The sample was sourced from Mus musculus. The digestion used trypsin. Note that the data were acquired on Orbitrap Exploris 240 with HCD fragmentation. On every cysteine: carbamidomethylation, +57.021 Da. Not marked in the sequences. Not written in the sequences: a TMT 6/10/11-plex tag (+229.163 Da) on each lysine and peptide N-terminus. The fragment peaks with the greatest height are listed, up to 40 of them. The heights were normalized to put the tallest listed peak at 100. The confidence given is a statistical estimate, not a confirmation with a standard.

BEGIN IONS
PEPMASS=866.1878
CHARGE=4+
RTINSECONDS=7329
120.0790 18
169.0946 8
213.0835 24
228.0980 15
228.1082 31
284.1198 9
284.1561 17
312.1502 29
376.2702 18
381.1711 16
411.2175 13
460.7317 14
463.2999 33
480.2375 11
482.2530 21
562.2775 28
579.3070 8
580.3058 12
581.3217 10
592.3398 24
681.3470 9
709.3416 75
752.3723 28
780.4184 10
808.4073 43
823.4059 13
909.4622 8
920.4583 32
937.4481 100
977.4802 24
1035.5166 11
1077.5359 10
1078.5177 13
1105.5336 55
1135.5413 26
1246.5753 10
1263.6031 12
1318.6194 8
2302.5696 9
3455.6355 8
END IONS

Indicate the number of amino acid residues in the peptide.
Its length is 29 residues.

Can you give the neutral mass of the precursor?
3460.722 Da, the result of (m/z minus 1.00728) times 4.

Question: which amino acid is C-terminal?
Residue: lysine (K).

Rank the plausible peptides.
1. TACFVEPAPDVVAVLDSVVQGTGPACESK (99%)

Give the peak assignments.
120.0790 -> imm. F, 169.0946 -> internal-PA, 213.0835 -> internal-PD, 284.1198 -> internal-APD, 312.1502 -> internal-PDV, 376.2702 -> y1, 381.1711 -> internal-PAPD, 411.2175 -> internal-PDVV, 460.7317 -> y6^2+, 463.2999 -> y2, 480.2375 -> y7-H2O^2+, 482.2530 -> internal-PDVVA, 562.2775 -> b3, 579.3070 -> internal-PAPDVV, 581.3217 -> internal-PDVVAV, 592.3398 -> y3, 681.3470 -> a4, 709.3416 -> b4, 752.3723 -> y4, 780.4184 -> a5, 808.4073 -> b5, 823.4059 -> y5, 920.4583 -> y6, 937.4481 -> b6, 977.4802 -> y7, 1077.5359 -> a8, 1078.5177 -> y8, 1105.5336 -> b8, 1135.5413 -> y9, 1246.5753 -> y10-NH3, 1263.6031 -> y10

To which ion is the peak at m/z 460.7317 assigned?
Assignment for m/z 460.7317: y6^2+, i.e. the last 6 residues (PACESK), charge 2+.